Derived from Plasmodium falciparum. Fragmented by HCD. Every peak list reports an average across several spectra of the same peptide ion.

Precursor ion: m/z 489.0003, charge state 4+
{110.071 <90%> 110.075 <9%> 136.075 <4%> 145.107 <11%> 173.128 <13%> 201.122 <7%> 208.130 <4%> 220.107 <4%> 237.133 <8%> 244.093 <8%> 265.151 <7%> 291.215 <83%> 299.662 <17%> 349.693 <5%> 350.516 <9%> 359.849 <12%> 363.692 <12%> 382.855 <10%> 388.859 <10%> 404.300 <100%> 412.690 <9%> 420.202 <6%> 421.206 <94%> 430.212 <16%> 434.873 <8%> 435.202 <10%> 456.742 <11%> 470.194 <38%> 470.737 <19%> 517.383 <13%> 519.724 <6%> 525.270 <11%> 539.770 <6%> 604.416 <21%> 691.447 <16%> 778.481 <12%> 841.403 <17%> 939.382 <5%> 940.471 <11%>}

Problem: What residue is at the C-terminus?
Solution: Lysine [K].

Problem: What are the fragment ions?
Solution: 291.215 y1; 404.300 y2; 517.383 y3; 604.416 y4; 691.447 y5; 778.481 y6; 208.130 b2++; 265.151 b3++; 939.382 b6; 470.194 b6++; 519.724 b7++; 299.662 b4-H3PO4++; 363.692 b5-H3PO4++; 841.403 b6-H3PO4; 421.206 b6-H3PO4++; 940.471 b7-H3PO4; 470.737 b7-H3PO4++; 173.128 int(SI-CO); 201.122 int(SI); 237.133 int(VH); 244.093 int(QD); 110.071 imm H; 145.107 intact tag

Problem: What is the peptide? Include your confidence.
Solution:
  (itraq4)-RNNS(ph)QDVHSSSILK(itraq4) (confident)